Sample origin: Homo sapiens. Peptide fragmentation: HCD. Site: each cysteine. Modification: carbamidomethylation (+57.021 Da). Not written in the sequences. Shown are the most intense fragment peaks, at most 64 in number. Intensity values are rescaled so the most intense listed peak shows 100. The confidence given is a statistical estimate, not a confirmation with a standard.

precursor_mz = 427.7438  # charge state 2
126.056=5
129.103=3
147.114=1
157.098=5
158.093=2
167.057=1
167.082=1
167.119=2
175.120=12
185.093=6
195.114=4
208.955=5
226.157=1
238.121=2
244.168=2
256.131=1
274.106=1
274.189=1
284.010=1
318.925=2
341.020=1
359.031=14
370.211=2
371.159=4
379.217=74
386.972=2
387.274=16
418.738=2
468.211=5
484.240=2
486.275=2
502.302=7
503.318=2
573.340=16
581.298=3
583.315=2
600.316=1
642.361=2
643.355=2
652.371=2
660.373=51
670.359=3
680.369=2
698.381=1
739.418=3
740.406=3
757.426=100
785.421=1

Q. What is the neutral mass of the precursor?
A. 853.473 Da; that is (m/z − 1.00728) times 2.

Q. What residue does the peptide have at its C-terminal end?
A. The residue is arginine (R).

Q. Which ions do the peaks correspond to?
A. internal-PS-CO = 157.098, y1-NH3 = 158.093, internal-PS-H2O = 167.082, a2 = 167.119, y1 = 175.120, internal-PS = 185.093, b2 = 195.114, internal-PSA-H2O = 238.121, internal-PSA = 256.131, internal-SAD = 274.106, y2 = 274.189, y7-H2O^2+ = 370.211, internal-PSAD = 371.159, y7^2+ = 379.217, y3 = 387.274, precursor-H2O^2+ = 418.738, b5 = 468.211, y4 = 502.302, y5 = 573.340, b6 = 581.298, internal-PSADLV = 583.315, y6-H2O = 642.361, a7 = 652.371, y6 = 660.373, b7 = 680.369, y7-H2O = 739.418, y7-NH3 = 740.406, y7 = 757.426

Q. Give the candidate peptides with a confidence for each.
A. PPSADLVR (firm)

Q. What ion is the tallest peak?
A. m/z 757.426 represents y7, namely the last 7 residues (PSADLVR), charge 1+.